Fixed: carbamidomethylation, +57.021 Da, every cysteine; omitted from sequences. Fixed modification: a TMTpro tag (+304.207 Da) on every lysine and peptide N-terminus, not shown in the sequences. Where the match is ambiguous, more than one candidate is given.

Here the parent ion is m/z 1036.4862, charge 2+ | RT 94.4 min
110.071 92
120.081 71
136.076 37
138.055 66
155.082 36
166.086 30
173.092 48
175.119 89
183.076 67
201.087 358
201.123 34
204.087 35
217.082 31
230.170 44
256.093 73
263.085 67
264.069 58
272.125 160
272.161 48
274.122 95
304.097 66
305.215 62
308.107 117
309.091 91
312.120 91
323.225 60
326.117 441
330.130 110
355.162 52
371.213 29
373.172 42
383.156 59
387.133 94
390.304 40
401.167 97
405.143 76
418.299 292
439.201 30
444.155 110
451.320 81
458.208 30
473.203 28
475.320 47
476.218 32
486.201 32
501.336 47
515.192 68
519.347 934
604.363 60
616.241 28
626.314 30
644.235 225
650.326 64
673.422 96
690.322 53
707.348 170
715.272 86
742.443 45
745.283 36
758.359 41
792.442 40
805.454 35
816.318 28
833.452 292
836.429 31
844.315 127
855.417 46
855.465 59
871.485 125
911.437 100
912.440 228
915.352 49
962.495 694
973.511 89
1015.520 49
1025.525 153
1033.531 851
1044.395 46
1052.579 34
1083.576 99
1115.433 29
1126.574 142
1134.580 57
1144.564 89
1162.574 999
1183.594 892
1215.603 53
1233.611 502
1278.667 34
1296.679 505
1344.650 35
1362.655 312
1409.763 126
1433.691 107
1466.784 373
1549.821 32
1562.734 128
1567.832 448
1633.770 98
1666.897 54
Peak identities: b8+ 1162.574, b2+ 519.347, b7+ 1033.531, b6+ 962.495, b9+ 1233.611, y2+ 326.117, internal-EA 201.087, b10+ 1362.655, b5+ 833.452, b1+ 418.299, internal-PGCEAE 644.235, internal-AEA 272.125, b12+ 1562.734, y2-H2O+ 308.107, internal-EAE 330.130, internal-PGCE 444.155, b11+ 1433.691, b13+ 1633.770, internal-EAEA 401.167, b4+ 673.422, internal-IC 274.122, internal-EAE-H2O 312.120, b8-H2O+ 1144.564, immonium F 120.081, internal-PGCEA 515.192, internal-EA-H2O 183.076, intact tag 305.215, a8+ 1134.580, b9-H2O+ 1215.603, b7-H2O+ 1015.520, internal-EA-CO 173.092, b2-H2O+ 501.336, a1+ 390.304, internal-PG 155.082, b10-H2O+ 1344.650, a5+ 805.454, y1+ 166.086, y3+ 439.201
Leading candidate: LTPGCEAEAEAEAICF
Confidence: 99%
Mods: only the fixed ones; Formula: C82[13C]7H139N19[15N]2O31S2; Theoretical neutral mass: 2070.9563 Da; Mass error: +0.8 ppm; Explained intensity: 57%; Protein's organism: Rattus norvegicus; Specificity: one end was not made by the enzyme; Order not fixed by the main ion series: P3-G4

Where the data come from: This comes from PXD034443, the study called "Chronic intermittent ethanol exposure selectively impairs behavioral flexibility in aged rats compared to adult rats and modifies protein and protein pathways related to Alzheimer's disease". The sample originates from Rattus norvegicus. Recorded for this sample: material: hippocampus; time: young adult (8 weeks old at start); tmt mix: ethanol gavage and water gavage rats; fraction: 11. The peptides come from proteins digested with trypsin. MS instrument: Q Exactive HF.